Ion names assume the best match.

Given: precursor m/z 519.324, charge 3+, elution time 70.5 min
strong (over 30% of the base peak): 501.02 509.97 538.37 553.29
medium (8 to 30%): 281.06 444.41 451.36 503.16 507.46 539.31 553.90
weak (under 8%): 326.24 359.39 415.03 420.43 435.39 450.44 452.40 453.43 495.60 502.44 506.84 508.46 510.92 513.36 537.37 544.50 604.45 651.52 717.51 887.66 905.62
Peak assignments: [(444.41, "b6-18^2"), (451.36, "y1"), (452.40, "y1 13C"), (453.43, "b6^2"), (501.02, "b7-18^2"), (509.97, "b7^2"), (513.36, "precursor-18^3"), (538.37, "y2"), (539.31, "y2 13C"), (553.29, "b8^2"), (604.45, "b3"), (651.52, "y3"), (717.51, "b4"), (905.62, "b6")]
Potential peptides:
1. [+304.2071]-DAIISTISK[+304.2071]	99%
Modified residues: a TMTpro tag on the N-terminus and a TMTpro tag on K9
Matched intensity: 82%
Cleavages seen: 5 of 8
Organism: Drosophila melanogaster
Measured neutral mass: 1554.950 Da

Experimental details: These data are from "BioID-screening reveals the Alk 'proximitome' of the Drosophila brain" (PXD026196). Sample from Drosophila melanogaster. Experimental condition: material: larval brain; extract: streptavidin pull-down of biotinylated proteins. Proteolysis was carried out with trypsin. The instrument was Orbitrap Fusion Lumos, and the fragmentation method was CID. Low-resolution MS/MS; allow 0.5 m/z on fragment masses.